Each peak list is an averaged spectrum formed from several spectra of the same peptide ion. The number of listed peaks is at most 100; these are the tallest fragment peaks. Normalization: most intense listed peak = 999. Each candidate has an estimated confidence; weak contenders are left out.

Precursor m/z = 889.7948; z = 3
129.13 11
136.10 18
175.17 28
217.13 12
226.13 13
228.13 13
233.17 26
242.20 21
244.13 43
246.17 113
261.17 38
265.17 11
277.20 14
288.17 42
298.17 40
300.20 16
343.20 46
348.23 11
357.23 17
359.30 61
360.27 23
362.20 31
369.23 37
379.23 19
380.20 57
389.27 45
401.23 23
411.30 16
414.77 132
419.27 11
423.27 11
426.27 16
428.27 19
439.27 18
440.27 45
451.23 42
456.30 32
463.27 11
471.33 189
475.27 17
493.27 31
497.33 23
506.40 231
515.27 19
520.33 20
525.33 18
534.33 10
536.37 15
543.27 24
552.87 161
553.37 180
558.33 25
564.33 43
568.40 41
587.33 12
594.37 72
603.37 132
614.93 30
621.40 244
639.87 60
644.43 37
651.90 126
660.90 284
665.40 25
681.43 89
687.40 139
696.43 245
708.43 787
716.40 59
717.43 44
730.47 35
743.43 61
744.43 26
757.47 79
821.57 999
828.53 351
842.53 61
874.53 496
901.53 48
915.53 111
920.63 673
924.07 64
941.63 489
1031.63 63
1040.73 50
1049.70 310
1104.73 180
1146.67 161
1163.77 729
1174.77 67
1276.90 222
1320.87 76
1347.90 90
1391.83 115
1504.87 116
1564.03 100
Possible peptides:
  M[Oxidation]LKPAEAALYTDALNEVISDFIAR: 99%
PTMs: oxidation on M1; Elemental formula: C119H191N29O38S; Cleavages seen: 18 of 23
Peaks accounted for: 175.17 y1+, 233.17 a2+, 246.17 y2+, 261.17 b2+, 359.30 y3+, 389.27 b3+, 414.77 b8++, 471.33 b9++, 506.40 y4+, 552.87 b10++, 603.37 b11++ or y5-H2O+, 621.40 y5+, 651.90 b12-H2O++, 660.90 b12++, 687.40 b13-H2O++, 696.43 b13++, 708.43 y6+, 757.47 b7+, 821.57 y7+, 828.53 b8+, 874.53 b16++, 920.63 y8+, 924.07 b17++, 941.63 b9+, 1031.63 y9-H2O+, 1049.70 y9+, 1104.73 b10+, 1163.77 y10+, 1276.90 y11+, 1320.87 b12+, 1347.90 y12+, 1391.83 b13+, 1504.87 b14+, 1564.03 y14+

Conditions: The sample derives from Rattus norvegicus. The fragments were produced by CID. Expect fragment mass errors of up to 0.5 m/z.